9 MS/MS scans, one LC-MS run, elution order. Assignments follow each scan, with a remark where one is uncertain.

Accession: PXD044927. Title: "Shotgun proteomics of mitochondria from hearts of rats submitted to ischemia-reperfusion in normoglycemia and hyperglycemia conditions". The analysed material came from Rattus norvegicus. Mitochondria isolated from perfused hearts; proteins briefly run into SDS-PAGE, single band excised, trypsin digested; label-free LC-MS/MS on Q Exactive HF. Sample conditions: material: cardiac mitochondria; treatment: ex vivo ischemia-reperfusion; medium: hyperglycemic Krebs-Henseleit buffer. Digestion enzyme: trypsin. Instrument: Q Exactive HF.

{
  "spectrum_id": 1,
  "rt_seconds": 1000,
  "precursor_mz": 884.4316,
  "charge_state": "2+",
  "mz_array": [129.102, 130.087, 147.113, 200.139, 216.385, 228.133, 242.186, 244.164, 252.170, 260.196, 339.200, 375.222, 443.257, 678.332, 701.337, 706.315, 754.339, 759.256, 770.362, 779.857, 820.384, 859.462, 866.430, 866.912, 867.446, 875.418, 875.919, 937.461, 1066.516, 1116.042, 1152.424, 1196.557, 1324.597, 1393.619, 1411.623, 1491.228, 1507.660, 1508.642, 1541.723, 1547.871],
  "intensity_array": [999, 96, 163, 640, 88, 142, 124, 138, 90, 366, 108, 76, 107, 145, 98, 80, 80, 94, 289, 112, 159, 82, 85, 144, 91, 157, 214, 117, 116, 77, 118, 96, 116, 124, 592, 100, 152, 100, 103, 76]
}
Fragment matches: {"147.11": "y1 +K", "260.20": "y2 +L", "375.22": "y3 +D", "678.33": "y6 +SSE", "937.46": "y8 +MK", "1066.52": "y9 +E", "1324.60": "y11 +EE", "1411.62": "y12 +S", "706.32": "y12++", "770.36": "y13++ +K", "228.13": "b2 +NL", "443.26": "b4 +KS", "701.34": "b6 +EE", "1507.66": "b13", "754.34": "b13++", "129.10": "y1-H2O", "130.09": "y1-NH3", "242.19": "y2-H2O", "1393.62": "y12-H2O", "339.20": "b3-NH3", "200.14": "a2", "875.42": "parent-NH3++", "875.92": "parent-NH3++ iso1"}
Proposed peptides:
- NLKSEEEMKSSEDLK picked at isotope +1 (confident)

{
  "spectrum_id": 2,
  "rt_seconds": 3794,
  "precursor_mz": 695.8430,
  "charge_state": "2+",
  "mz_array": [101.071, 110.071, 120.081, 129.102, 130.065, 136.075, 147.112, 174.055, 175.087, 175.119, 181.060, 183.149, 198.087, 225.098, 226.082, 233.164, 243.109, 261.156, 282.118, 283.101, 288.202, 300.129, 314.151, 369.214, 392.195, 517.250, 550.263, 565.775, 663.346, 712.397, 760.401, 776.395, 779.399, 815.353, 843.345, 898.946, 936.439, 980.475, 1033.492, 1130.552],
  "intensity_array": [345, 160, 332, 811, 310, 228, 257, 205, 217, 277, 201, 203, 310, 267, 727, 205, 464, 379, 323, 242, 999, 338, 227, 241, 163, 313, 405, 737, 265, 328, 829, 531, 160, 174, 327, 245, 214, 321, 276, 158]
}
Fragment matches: {"147.11": "y1 +K", "261.16": "y2 +N", "392.20": "y3 +M", "550.26": "y5 +SA", "663.35": "y6 +I", "760.40": "y7 +P", "243.11": "b2 +QN", "300.13": "b3 +G", "129.10": "y1-H2O", "225.10": "b2-H2O", "226.08": "b2-NH3", "282.12": "b3-H2O", "283.10": "b3-NH3", "101.07": "a1", "369.21": "int. PISA"}
Proposed peptides:
- QNGW[+31.9898]LPISAMNK (probable)

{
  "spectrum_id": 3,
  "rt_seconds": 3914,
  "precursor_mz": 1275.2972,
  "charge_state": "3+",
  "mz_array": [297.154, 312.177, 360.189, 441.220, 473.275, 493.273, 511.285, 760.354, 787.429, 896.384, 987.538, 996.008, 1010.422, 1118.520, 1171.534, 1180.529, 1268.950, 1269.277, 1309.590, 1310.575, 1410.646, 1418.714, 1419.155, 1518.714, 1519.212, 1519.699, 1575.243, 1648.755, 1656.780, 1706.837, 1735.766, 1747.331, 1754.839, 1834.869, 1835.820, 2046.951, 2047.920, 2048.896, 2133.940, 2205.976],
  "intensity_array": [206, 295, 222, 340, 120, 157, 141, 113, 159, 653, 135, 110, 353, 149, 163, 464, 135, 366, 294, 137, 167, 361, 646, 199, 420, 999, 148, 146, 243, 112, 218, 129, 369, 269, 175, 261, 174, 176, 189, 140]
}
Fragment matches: {"312.18": "y2 +HR", "441.22": "y3 +E", "896.38": "y7", "1010.42": "y8 +N", "1180.53": "y10 +GL", "1309.59": "y11 +E", "1519.70": "y13 +PI", "760.35": "y13++", "1648.76": "y14 +E", "1735.77": "y15 +S", "1834.87": "y16 +V", "2046.95": "y18 +PD", "2133.94": "y19 +S", "1171.53": "y21++ +HA", "1518.71": "y27++", "1575.24": "y28++ +I", "1656.78": "y29++ +Y", "1754.84": "y31++ +PV", "511.29": "b5", "787.43": "b7 +YI", "987.54": "b9 +SL", "297.15": "b3-H2O", "493.27": "b5-H2O", "1747.33": "b32-H2O++", "1268.95": "parent-H2O+++", "1269.28": "parent-NH3+++", "360.19": "int. PVY", "473.28": "int. PVYI", "1519.21": "y27++ iso1"}
Proposed peptides:
- EGKPVYISLPHFLHASPDVSEPIEGLNPNEDEHR picked at isotope +1 (confident)

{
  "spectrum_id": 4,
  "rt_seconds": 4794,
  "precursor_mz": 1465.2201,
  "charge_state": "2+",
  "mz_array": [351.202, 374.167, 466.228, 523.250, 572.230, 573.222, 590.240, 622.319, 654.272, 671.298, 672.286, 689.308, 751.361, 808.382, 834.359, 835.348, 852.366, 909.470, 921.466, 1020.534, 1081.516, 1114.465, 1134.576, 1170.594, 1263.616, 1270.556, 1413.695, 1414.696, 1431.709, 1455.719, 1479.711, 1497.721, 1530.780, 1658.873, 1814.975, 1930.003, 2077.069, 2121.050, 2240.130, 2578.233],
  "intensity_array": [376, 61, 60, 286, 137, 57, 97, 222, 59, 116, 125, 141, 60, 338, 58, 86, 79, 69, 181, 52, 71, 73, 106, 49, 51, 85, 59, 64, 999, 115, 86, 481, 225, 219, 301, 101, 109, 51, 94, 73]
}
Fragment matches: {"351.20": "y3 +GFK", "466.23": "y4 +D", "523.25": "y5 +G", "622.32": "y6 +V", "751.36": "y7 +E", "808.38": "y8 +G", "921.47": "y9 +L", "1020.53": "y10 +V", "1134.58": "y11 +N", "1263.62": "y12 +E", "1431.71": "y14 +PA", "1530.78": "y15 +V", "1658.87": "y16 +K", "1814.98": "y18 +GV", "1930.00": "y19 +D", "2077.07": "y20 +F", "2240.13": "y21 +Y", "374.17": "b4", "590.24": "b6 +SE", "689.31": "b7 +V", "852.37": "b8 +Y", "1114.47": "b10 +FD", "1270.56": "b12 +GV", "1497.72": "b14 +KV", "2121.05": "b20", "2578.23": "b25", "1413.70": "y14-H2O", "572.23": "b6-H2O", "671.30": "b7-H2O", "672.29": "b7-NH3", "834.36": "b8-H2O", "835.35": "b8-NH3", "1479.71": "b14-H2O", "1455.72": "parent-H2O++", "1414.70": "y14-H2O iso1"}
Proposed peptides:
- ASNTSEVYFDGVKVPAENVLGEVGDGFK picked at isotope +1 (confident)

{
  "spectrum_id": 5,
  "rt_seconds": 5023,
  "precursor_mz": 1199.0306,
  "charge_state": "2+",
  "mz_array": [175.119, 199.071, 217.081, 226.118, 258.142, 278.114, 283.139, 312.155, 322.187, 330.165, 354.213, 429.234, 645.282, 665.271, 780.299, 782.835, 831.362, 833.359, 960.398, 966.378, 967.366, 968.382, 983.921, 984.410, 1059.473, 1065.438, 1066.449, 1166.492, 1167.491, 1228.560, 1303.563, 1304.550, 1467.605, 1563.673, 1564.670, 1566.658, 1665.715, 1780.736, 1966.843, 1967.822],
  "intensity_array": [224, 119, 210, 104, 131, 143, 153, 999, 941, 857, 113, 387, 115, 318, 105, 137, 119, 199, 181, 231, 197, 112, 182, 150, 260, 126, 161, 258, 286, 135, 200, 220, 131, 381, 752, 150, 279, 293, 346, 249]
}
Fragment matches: {"175.12": "y1 +R", "322.19": "y2 +F", "665.27": "y4 +C[+125.0477]D", "780.30": "y5 +D", "966.38": "y6 +W", "1065.44": "y7 +V", "1166.49": "y8 +T", "1303.56": "y9 +H", "1563.67": "y11 +PY", "217.08": "b2 +DT", "330.17": "b3 +L", "429.23": "b4 +V", "1228.56": "b10", "199.07": "b2-H2O", "312.16": "b3-H2O", "1066.45": "y7 iso1", "1167.49": "y8 iso1", "1564.67": "y11 iso1"}
Proposed peptides:
- DTLVWDTPYHTVWDC[+125.0477]DFR picked at isotope +3 (confident)

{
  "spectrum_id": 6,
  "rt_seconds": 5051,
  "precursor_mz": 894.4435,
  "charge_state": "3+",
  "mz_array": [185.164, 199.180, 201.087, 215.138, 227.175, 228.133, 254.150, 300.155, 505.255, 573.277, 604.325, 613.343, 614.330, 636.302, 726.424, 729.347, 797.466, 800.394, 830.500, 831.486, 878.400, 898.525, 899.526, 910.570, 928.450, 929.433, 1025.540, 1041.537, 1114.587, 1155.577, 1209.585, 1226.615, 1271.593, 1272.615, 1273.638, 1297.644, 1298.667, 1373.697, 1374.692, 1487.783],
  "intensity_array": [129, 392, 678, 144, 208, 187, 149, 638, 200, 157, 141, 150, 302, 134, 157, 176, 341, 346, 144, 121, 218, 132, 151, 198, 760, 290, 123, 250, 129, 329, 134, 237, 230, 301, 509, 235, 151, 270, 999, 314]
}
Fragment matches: {"614.33": "y4", "729.35": "y5 +D", "800.39": "y6 +A", "928.45": "y7 +Q", "1041.54": "y8 +I", "1155.58": "y9 +N", "1226.62": "y10 +A", "1297.64": "y11 +A", "227.18": "b2 +LL", "1271.59": "b11", "636.30": "b11++", "1209.59": "y10-NH3", "199.18": "a2"}
Proposed peptides:
- LLNN[+0.9840]GDKWEAEIAANIQADYLYR (likely)
- LLN[+0.9840]NGDKWEAEIAANIQADYLYR (unlikely)

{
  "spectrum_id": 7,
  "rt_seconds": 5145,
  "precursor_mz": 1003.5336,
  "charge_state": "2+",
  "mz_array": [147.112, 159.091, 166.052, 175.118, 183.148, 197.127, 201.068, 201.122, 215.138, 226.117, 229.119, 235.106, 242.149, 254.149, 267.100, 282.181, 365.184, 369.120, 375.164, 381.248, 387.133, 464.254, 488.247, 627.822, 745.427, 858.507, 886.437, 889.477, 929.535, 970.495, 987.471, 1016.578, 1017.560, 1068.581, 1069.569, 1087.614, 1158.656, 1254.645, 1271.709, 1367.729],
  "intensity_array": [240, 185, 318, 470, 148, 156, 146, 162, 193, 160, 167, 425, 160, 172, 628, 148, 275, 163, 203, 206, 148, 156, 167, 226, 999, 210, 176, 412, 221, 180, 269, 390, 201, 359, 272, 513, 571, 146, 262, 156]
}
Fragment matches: {"147.11": "y1 +K", "365.18": "y3 +MS", "464.25": "y4 +V", "745.43": "y7 +PAL", "858.51": "y8 +L", "929.54": "y9 +A", "1016.58": "y10 +S", "1087.61": "y11 +A", "1158.66": "y12 +A", "235.11": "b2 +YA", "282.18": "int. ALP", "369.12": "int. C[+125.0477]SA-H2O", "381.25": "int. PALV", "387.13": "int. C[+125.0477]SA"}
Proposed peptides:
- YAIC[+125.0477]SALAASALPALVMSK picked at isotope +1 (confident)

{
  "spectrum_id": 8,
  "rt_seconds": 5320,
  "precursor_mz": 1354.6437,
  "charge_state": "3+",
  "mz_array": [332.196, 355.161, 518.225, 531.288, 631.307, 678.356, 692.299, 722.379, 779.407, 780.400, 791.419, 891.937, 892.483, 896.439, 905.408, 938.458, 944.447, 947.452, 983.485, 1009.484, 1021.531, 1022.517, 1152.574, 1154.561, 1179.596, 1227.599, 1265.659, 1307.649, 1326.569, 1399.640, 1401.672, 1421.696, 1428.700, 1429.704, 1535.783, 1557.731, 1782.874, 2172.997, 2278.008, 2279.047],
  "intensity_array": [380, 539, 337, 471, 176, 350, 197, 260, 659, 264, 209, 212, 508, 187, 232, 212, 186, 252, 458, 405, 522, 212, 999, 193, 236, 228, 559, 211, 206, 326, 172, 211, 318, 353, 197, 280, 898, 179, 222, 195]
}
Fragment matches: {"531.29": "y5", "678.36": "y6 +F", "779.41": "y7 +T", "892.48": "y8 +L", "1021.53": "y9 +E", "1152.57": "y10 +M", "1265.66": "y11 +I", "1428.70": "y12 +Y", "1557.73": "y13 +E", "1782.87": "y15 +PQ", "891.94": "y15++", "2173.00": "y18 +FDQ", "722.38": "b6", "896.44": "b8 +SS", "983.49": "b9 +S", "1227.60": "b11 +PF", "1399.64": "b13 +GD", "944.45": "b17++", "2278.01": "b20 +FDQ", "947.45": "y16-NH3++", "791.42": "b7-H2O", "1009.48": "b18-NH3++", "355.16": "int. PQE", "518.23": "int. PQEY", "631.31": "int. PQEYI", "692.30": "int. PFGDFQ", "1429.70": "y12 iso1"}
Proposed peptides:
- KIFGEFSSSPFGDFQNVFDQPQEYIMELTFNQAAK picked at isotope +2 (probable)

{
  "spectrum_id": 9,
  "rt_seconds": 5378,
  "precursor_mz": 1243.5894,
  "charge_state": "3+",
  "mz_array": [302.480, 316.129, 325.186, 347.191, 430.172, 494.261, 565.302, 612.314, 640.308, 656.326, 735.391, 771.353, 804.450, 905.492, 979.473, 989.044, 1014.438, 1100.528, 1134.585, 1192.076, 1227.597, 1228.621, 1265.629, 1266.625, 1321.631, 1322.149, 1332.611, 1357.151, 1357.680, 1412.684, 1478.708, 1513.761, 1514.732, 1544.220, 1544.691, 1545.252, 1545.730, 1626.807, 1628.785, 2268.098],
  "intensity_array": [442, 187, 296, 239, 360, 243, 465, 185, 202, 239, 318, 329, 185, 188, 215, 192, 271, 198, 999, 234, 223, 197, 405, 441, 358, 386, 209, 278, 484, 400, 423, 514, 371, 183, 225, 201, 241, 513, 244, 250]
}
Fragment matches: {"347.19": "y3 +AEK", "494.26": "y4 +F", "565.30": "y5 +A", "735.39": "y7 +AV", "979.47": "y9 +ED", "1265.63": "y12 +SAK", "1412.68": "y13 +F", "1513.76": "y14 +T", "1626.81": "y15 +L", "1134.59": "y21++", "1192.08": "y22++ +D", "1227.60": "y23++ +A", "1321.63": "y25++ +ST", "1357.15": "y26++ +A", "1478.71": "y28++ +GW", "1544.22": "y29++ +M", "316.13": "b2 +WE", "430.17": "b3 +N", "640.31": "b5 +PL", "771.35": "b6 +M", "1014.44": "b8 +GW", "612.31": "a5", "325.19": "int. NPL", "1266.63": "y12 iso1"}
Proposed peptides:
- WENPLMGWASTADPLSNMVLTFSAKEDAVAFAEK picked at isotope +2 (probable)